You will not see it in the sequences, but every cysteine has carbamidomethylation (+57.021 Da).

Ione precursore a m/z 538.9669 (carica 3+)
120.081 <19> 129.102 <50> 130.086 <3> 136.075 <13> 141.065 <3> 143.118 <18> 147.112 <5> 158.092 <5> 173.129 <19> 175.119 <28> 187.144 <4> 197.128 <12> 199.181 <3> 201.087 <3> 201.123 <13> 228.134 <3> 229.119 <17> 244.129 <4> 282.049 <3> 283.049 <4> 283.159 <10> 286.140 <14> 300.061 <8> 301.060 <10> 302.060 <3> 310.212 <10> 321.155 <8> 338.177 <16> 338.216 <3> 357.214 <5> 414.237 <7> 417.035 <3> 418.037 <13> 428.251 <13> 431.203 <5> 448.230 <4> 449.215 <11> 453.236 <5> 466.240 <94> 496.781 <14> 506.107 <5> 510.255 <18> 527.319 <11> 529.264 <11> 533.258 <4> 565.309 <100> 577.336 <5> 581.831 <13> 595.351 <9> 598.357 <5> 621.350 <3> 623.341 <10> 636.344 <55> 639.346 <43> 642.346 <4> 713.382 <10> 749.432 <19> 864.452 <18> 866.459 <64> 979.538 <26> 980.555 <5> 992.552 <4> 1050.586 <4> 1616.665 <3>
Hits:
1. [-17.0265]-QLIDGIKDLAVQYR (secure, 99%)
PTMs: cyclisation to pyroglutamate on the N-terminus
Molecular formula: C73H119N19O22
Calculated monoisotopic mass: 1613.8777 Da
Mass error: +0.7 ppm
Explained intensity: 73%
Cleavages seen: 11 of 13
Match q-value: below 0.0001
Protein: Adenylosuccinate lyase (purB, P0AB89)
Residues: 149-162
Organism: Escherichia coli
Order not fixed by the main ion series: Q1-I3
Assigned peaks: 136.075 (imm(Y)); 158.092 (y1-NH3); 175.119 (y1); 197.128 (a2); 201.123 (internal ID-CO); 228.134 (internal VQ); 229.119 (internal ID); 244.129 (internal KD); 283.159 (y4^2); 286.140 (internal IDG); 310.212 (a3); 321.155 (y2-NH3); 338.177 (y2); 357.214 (internal IKD); 414.237 (internal DGIK); 428.251 (internal KDLA); 448.230 (y3-H2O); 449.215 (y3-NH3); 453.236 (b4); 466.240 (y3); 496.781 (y8^2); 510.255 (b5); 565.309 (y4); 581.831 (y10^2); 623.341 (b6); 636.344 (y5); 639.346 (y11^2); 749.432 (y6); 864.452 (y7); 866.459 (b8); 979.538 (b9); 992.552 (y8); 1050.586 (b10)

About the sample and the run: Origin (species): Escherichia coli. The sample: strain: K-12; material: cell pellet; medium: M9 minimal medium with glucose. Digestion was done with trypsin. Instrument used: Q Exactive Plus. Fragmentation used: HCD.